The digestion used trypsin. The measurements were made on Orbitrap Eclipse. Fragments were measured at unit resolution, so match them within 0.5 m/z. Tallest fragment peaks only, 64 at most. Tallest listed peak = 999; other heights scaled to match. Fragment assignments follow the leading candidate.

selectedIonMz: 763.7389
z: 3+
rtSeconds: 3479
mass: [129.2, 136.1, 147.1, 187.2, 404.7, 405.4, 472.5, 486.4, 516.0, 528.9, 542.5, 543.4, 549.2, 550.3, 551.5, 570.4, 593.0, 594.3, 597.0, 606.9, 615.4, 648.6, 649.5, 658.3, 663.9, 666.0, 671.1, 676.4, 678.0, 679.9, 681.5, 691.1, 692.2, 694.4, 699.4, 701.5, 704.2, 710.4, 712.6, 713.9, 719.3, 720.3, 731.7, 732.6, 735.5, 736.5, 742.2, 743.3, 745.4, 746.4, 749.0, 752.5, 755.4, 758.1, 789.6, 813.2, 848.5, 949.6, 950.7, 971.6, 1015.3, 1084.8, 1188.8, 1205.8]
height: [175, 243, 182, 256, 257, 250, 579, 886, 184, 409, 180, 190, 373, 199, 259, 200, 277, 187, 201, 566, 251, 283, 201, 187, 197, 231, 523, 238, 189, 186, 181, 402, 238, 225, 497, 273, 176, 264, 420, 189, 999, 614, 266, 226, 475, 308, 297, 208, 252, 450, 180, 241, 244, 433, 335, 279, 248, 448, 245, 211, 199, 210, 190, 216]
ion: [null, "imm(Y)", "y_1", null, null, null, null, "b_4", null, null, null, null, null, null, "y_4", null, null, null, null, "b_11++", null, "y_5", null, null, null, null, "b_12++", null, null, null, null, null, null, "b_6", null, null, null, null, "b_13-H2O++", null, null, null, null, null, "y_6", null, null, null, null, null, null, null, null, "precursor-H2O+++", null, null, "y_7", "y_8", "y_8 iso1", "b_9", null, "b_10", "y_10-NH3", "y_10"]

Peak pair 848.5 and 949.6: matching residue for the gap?
The match is threonine (T): gap 101.1, residue mass 101.0.

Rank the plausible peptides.
1) DRLTAHGGYIQQTISPYQLK	near certain, 99%

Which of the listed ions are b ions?
b4, b6, b9, b10, b11 and b12.